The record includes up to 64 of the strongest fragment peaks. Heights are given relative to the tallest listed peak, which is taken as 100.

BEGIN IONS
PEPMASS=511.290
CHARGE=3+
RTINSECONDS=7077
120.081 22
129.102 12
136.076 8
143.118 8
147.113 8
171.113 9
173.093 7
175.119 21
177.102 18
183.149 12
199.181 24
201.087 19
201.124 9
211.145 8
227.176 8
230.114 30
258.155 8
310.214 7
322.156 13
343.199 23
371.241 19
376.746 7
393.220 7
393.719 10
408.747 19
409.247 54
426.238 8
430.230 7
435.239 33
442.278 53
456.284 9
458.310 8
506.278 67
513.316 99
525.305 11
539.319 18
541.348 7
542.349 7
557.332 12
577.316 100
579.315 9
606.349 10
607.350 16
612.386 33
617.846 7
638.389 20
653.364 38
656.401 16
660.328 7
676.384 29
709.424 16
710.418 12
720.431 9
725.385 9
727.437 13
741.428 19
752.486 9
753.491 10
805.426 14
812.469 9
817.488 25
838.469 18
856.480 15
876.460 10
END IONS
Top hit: TQLLTVAEVAALM(ox)R - confident, 99%
Modifications: oxidation on M13; Formula: C66H118N18O21S; Monoisotopic mass: 1530.8440 Da; Explained intensity: 68%; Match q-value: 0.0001; Protein: Putative DNA-binding protein Rv0500A (Rv0500A, P9WKT7); Residues: 22-35; Organism: Mycobacterium tuberculosis
Labelled peaks: 175.12 y1 | 322.16 y2 | 435.24 y3 | 506.28 y4 | 577.32 y5 | 676.38 y6 | 805.43 y7 | 876.46 y8 | 230.11 b2 | 343.20 b3 | 456.28 b4 | 557.33 b5 | 656.40 b6 | 727.44 b7 | 856.48 b8 | 258.16 y2-CH4SO | 371.24 y3-CH4SO | 442.28 y4-CH4SO | 513.32 y5-CH4SO | 612.39 y6-CH4SO | 741.43 y7-CH4SO | 812.47 y8-CH4SO | 539.32 b5-H2O | 638.39 b6-H2O | 709.42 b7-H2O | 710.42 b7-NH3 | 838.47 b8-H2O | 143.12 internal VA-CO | 171.11 internal VA | 173.09 internal AE-CO | 199.18 internal LL-CO | 201.09 internal AE | 201.12 internal TV | 227.18 internal LL

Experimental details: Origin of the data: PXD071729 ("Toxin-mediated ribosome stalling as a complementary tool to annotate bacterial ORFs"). In terms of species, the sample is from Mycobacterium tuberculosis H37Rv. Cleavage enzyme: trypsin. Run on Orbitrap Eclipse.